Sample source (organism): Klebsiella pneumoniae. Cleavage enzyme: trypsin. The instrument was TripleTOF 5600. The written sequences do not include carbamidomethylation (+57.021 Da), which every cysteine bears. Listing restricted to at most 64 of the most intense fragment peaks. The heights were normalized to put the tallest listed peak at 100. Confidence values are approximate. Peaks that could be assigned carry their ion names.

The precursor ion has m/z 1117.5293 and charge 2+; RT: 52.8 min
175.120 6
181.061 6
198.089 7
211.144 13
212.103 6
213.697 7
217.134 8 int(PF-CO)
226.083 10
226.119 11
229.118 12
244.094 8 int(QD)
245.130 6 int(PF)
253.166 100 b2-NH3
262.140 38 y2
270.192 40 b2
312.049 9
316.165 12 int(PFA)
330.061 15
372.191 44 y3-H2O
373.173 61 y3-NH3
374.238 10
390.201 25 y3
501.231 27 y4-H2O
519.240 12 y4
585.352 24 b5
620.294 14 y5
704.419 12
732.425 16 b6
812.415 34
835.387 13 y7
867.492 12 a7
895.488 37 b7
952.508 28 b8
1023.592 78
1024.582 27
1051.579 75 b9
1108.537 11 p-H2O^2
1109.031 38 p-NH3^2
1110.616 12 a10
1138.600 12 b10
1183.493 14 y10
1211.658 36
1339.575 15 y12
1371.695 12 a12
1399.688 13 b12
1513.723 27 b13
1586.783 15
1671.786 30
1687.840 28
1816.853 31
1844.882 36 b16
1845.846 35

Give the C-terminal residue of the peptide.
Lysine, symbol K.

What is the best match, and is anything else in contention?
IRPFAFYGVSTCNTTEQDK, 99%

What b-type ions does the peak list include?
b2, b5, b6, b7, b8, b9, b10, b12, b13 and b16.

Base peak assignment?
It is b2-NH3 at m/z 253.166: the first 2 residues (IR), charge 1+ after loss of ammonia.

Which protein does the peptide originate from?
Acid phosphatase (KPZU09_21250, A0A919HPN5), residues 139 to 157; the same sequence is also encoded elsewhere (other genes: 4).